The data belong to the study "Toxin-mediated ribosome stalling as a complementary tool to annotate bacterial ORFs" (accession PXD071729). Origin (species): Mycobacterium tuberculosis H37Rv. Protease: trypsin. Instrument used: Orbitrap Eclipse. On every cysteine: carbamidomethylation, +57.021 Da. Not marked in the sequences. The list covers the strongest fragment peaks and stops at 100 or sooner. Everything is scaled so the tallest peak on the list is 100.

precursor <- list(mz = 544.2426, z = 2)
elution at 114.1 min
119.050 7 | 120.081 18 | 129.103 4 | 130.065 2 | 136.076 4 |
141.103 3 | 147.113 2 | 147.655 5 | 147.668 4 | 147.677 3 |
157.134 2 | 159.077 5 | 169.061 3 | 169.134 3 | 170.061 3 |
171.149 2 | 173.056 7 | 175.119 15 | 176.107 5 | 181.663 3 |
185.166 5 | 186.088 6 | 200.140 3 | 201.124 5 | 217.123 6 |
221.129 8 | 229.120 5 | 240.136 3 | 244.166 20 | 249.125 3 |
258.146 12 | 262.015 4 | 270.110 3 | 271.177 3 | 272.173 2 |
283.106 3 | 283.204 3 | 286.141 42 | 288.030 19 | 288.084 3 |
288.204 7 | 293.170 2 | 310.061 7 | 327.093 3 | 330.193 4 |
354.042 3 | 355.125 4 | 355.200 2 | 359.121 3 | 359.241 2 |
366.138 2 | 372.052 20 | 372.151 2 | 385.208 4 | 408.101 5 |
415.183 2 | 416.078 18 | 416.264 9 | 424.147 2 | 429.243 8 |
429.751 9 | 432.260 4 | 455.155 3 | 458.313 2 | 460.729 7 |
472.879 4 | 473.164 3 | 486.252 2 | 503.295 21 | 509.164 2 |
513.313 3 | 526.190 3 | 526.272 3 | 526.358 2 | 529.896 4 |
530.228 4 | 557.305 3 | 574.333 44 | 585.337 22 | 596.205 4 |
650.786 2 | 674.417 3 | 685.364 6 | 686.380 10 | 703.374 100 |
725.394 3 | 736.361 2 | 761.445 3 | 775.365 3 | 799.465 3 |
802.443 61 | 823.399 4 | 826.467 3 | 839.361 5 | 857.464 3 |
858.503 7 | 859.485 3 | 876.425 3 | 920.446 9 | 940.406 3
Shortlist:
1. FTFEM(+15.99)GDPK [good]
Explained intensity: 9%; Backbone bonds with an ion: 4 of 8; Protein match: Bifunctional (p)ppGpp synthase/hydrolase RelA (relA, P9WHG9); Protein positions: 705-713; Organism: Mycobacterium tuberculosis; Order not shown by the fragments: F3-D7
Explained peaks: 120.081 -> imm. F | 129.103 -> y1-H2O | 147.113 -> y1 | 221.129 -> a2 | 244.166 -> y2 | 249.125 -> b2 | 775.365 -> y7-CH4SO | 839.361 -> y7 | 940.406 -> y8
Probable second peptide in the scan: DGLVEASGALR (2+), giving 173.056 -> b2 | 175.119 -> y1 | 286.141 -> b3 | 288.204 -> y2 | 359.241 -> y3 | 385.208 -> b4 | 416.264 -> y4 | 503.295 -> y5 | 574.333 -> y6 | 703.374 -> y7 | 802.443 -> y8